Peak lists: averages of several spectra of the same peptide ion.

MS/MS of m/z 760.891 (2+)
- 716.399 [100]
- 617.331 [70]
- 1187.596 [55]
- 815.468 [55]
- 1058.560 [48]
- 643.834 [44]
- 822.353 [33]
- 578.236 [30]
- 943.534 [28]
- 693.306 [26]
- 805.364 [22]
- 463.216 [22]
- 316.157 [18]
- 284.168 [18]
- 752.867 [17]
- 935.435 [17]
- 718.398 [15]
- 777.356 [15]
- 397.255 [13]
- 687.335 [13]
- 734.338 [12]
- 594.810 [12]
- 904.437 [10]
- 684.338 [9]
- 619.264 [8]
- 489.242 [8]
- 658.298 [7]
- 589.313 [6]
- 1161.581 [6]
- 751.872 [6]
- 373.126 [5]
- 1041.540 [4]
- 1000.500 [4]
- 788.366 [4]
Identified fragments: 284.168 y2; 397.255 y3; 617.331 y5; 716.399 y6; 815.468 y7; 943.534 y8; 1058.560 y9; 1187.596 y10; 643.834 y11++; 687.335 y12++; 463.216 b4; 578.236 b5; 805.364 b7; 904.437 b8; 1041.540 y9-NH3; 316.157 b3-H2O; 751.872 parent-H2O++; 373.126 internal EDQ
Match: FSVEDQVVGYIHK
Match probability: 0.99
Modified residues: none | Chemical formula: C70H105N17O21 | Matched intensity: 74% | Residues the ladder does not order: G9-Y10, H12-K13

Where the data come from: Organism(s): Zea mays. For these spectra the fragmentation method was CID.